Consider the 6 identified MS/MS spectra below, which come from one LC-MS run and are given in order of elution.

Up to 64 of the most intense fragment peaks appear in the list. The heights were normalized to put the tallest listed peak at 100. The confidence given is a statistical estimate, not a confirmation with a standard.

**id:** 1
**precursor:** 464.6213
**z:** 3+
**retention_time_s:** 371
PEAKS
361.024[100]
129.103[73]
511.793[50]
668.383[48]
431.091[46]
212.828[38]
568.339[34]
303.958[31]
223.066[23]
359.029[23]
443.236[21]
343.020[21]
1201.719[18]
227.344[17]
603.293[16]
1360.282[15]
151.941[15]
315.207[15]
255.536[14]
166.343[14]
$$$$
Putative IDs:
- KKLPEKPKPNGR	90%
Molecular formula: C62H110N20O16; Calculated mass: 1390.8409 Da; Precursor mass error: +0.9 ppm; Matched intensity: 36%; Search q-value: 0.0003; Species: Mus musculus; Neutral mass: 1390.842 Da
Annotation: 129.103 b2 2+, 511.793 y9 2+, 668.383 y6, 568.339 y10 2+, 443.236 y4

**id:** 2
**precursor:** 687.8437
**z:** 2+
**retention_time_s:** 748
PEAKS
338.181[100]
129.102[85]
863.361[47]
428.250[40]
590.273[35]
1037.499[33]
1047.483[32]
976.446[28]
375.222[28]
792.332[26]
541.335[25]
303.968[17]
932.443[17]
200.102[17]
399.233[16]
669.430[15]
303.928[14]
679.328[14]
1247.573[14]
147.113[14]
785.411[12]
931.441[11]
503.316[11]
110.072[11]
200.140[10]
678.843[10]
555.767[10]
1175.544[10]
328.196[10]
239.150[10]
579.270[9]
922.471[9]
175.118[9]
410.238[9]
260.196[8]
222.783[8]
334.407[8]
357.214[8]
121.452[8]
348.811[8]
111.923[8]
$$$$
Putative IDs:
- KAQALASDHDYR	99%
Molecular formula: C58H91N19O20; Calculated mass: 1373.6688 Da; Precursor mass error: +3.0 ppm; Matched intensity: 54%; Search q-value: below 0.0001; Species: Mus musculus; Neutral mass: 1373.673 Da
Annotation: 338.181 y2, 863.361 y7, 590.273 y4, 1037.499 b10, 1047.483 y9, 976.446 y8, 792.332 y6, 200.102 internal AQ, 399.233 b4, 679.328 parent-NH3 2+, 785.411 b8, 110.072 imm(H), 200.140 b2, 678.843 parent-H2O 2+, 1175.544 y10, 328.196 b3, 579.270 y10-H2O 2+, 922.471 b9, 175.118 y1

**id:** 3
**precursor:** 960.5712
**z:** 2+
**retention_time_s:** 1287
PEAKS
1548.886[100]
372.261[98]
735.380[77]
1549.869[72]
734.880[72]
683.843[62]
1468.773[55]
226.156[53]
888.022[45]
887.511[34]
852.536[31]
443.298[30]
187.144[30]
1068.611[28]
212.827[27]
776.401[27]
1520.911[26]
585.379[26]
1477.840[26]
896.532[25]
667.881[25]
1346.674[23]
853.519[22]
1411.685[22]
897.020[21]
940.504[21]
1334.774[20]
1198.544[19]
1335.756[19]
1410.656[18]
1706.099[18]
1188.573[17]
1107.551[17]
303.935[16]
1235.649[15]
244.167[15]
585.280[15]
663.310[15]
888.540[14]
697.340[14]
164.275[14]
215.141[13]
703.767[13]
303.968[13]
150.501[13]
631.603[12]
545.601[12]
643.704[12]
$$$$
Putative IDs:
- TIPITREEKPAVAAAPKK	90%
Molecular formula: C86H150N24O25; Calculated mass: 1919.1204 Da; Precursor mass error: +3.9 ppm; Matched intensity: 32%; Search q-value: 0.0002; Species: Mus musculus; Neutral mass: 1919.128 Da
Annotation: 1548.886 b15, 372.261 y3, 887.511 b17 2+, 852.536 y9, 443.298 y4, 187.144 a2, 1068.611 b9, 585.379 y6, 1477.840 b14, 940.504 b8, 1335.756 b12, 215.141 b2

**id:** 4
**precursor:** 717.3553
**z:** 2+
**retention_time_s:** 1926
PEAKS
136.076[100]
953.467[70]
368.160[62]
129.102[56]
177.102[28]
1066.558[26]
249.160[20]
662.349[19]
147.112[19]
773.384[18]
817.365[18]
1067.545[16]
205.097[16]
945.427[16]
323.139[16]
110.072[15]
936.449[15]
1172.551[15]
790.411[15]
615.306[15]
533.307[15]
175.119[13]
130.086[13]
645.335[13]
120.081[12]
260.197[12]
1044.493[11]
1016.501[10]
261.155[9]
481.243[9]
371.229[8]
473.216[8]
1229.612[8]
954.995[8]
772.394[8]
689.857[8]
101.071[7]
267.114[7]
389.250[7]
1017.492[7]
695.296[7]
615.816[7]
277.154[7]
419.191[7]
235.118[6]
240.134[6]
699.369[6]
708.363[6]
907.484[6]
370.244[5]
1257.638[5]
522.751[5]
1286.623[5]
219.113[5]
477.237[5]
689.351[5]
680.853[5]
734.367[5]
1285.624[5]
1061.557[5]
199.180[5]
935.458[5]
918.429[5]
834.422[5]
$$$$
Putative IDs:
- GFYIYQEGSKNK	99%
Molecular formula: C66H96N16O20; Calculated mass: 1432.6987 Da; Precursor mass error: -1.8 ppm; Matched intensity: 63%; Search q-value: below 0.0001; Species: Mus musculus; Neutral mass: 1432.696 Da
Annotation: 136.076 imm(Y), 953.467 y8, 368.160 b3, 129.102 y1-H2O, 177.102 a2, 1066.558 y9, 249.160 internal YI-CO, 662.349 y6, 147.112 y1, 773.384 y7-NH3, 205.097 b2, 790.411 y7, 615.306 y10 2+, 533.307 y5, 130.086 y1-NH3, 120.081 imm(F), 261.155 y2, 481.243 b4, 1229.612 y10, 772.394 y7-H2O, 101.071 imm(Q), 389.250 y3, 277.154 internal YI, 477.237 y8 2+, 935.458 y8-H2O

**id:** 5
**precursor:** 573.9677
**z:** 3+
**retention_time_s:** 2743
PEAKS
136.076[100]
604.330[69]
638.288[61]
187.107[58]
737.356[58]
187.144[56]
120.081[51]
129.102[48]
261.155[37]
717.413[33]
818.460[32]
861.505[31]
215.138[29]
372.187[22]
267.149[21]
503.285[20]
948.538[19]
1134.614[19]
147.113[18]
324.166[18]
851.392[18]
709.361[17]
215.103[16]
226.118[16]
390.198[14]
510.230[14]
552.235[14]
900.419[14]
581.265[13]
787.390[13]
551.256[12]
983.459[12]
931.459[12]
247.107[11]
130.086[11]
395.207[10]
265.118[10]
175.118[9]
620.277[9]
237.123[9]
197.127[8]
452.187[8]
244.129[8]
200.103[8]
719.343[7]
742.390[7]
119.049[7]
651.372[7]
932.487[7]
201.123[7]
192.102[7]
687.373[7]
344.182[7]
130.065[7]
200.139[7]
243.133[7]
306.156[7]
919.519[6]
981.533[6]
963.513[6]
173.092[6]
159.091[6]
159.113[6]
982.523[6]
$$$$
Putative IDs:
- DVATAQWSPLSTTSKK	90%
Molecular formula: C75H122N20O26; Calculated mass: 1718.8839 Da; Precursor mass error: -1.5 ppm; Matched intensity: 20%; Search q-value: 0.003; Species: Mus musculus; Neutral mass: 1718.881 Da
Annotation: 187.107 a2, 129.102 y1-H2O, 861.505 y8, 948.538 y9, 1134.614 y10, 147.113 y1, 215.103 b2, 787.390 b15 2+, 130.086 y1-NH3, 651.372 y6, 159.091 imm(W)
Likely co-fragmented peptide: SVHADAGVYTITLENK, 3+, precursor 573.30. Ions: 261.155 y2, 324.166 b3, 390.198 y3, 395.207 b4, 503.285 y4, 510.230 b5, 581.265 b6, 604.330 y5, 638.288 b7, 717.413 y6, 737.356 b8, 818.460 y7, 900.419 b9

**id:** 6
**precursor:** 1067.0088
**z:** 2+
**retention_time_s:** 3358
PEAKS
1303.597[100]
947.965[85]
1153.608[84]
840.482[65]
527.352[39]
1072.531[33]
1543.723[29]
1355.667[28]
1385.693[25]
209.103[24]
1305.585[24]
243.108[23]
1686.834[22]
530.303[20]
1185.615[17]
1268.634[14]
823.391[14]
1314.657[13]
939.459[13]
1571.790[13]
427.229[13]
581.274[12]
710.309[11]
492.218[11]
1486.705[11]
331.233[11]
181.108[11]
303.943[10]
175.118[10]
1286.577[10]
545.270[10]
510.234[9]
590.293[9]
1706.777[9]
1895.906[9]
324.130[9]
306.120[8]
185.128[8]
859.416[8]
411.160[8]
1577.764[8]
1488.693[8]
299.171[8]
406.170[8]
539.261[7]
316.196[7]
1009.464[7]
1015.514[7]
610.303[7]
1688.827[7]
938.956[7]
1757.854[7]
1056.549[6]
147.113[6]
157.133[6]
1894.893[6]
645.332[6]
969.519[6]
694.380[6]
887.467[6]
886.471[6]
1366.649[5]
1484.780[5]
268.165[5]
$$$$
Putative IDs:
- ALNQYGMSDPSEPSEPVALK	99%
Molecular formula: C92H145N23O33S; Calculated mass: 2132.0096 Da; Precursor mass error: -3.1 ppm; Matched intensity: 35%; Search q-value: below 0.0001; Species: Mus musculus; Neutral mass: 2132.003 Da
Annotation: 1153.608 y11, 840.482 y8, 527.352 y5, 1543.723 y15, 1355.667 y13, 1268.634 y12, 427.229 b4, 1486.705 y14, 331.233 y3, 590.293 b5, 1706.777 y16, 185.128 b2, 299.171 b3, 406.170 internal NQY, 1056.549 y10, 147.113 y1, 157.133 a2, 969.519 y9, 268.165 internal PVA

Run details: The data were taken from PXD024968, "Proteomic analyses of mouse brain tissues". Derived from Mus musculus. The digest was prepared with trypsin. Instrument: Q Exactive HF (fragmentation by HCD).